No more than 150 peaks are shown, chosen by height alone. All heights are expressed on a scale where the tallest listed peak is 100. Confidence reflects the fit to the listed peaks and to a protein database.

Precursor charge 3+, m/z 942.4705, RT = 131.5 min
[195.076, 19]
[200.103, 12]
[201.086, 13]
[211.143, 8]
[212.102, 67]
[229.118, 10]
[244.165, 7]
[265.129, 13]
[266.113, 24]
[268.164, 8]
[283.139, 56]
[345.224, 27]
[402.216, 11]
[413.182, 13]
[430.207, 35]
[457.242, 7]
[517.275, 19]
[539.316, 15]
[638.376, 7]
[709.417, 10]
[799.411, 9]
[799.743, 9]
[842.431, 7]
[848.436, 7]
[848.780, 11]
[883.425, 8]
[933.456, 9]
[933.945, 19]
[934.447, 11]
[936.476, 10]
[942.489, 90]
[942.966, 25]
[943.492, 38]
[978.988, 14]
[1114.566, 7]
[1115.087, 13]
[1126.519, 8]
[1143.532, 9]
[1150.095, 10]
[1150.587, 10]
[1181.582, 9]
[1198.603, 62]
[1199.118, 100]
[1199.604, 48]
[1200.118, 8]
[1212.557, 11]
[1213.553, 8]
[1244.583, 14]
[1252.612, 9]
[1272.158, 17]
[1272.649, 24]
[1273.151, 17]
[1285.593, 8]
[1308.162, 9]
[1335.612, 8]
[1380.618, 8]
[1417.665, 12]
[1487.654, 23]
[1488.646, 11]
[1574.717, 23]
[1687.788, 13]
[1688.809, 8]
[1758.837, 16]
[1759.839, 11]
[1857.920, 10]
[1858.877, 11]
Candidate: NPAFPAGTIVVALSGWTSHSISDGN(deam)GLR
Probability correct: 0.98
Calculated monoisotopic mass: 2824.4144 Da | Mass error: -8.7 ppm | Intensity explained: 47% | Bond coverage: 14 of 27 | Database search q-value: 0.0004 | Observed mass: 2824.390 Da | Stretches of unproven order: N1-P2, G7-I9, S14-W16, S18-D23, G24-N25, G26-R28
Peaks accounted for:
mz,ion
195.076,b2-NH3
212.102,b2
265.129,b3-H2O
266.113,b3-NH3
283.139,b3
345.224,y3
413.182,b4-NH3
430.207,b4
517.275,y5
539.316,internal-PAGTIV
848.436,y25^3
936.476,prec-H2O^3
978.988,y19^2
1114.566,y22^2
1126.519,y11-NH3
1143.532,y11
1150.095,y23^2
1150.587,y23^2 M+1
1198.603,y24^2
1244.583,y12
1272.158,y25^2
1272.649,y25^2 M+1
1273.151,y25^2 M+2
1574.717,y15
1687.788,y16
1758.837,y17
1759.839,y17 M+1
1857.920,y18

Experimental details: The sample was obtained from Cricetulus griseus. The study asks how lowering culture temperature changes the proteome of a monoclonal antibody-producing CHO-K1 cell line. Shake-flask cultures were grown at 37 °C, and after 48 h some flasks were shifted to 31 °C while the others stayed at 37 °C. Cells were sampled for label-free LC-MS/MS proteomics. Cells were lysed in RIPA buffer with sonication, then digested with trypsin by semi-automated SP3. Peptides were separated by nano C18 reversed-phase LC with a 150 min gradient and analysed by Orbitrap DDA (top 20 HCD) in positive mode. Sample conditions: strain: CHO-K1 (monoclonal antibody producing); material: cells; medium: SFM-II; treatment: temperature shift to 31 °C. Proteins were cut into peptides with trypsin. Which instrument and fragmentation? Orbitrap Eclipse and HCD.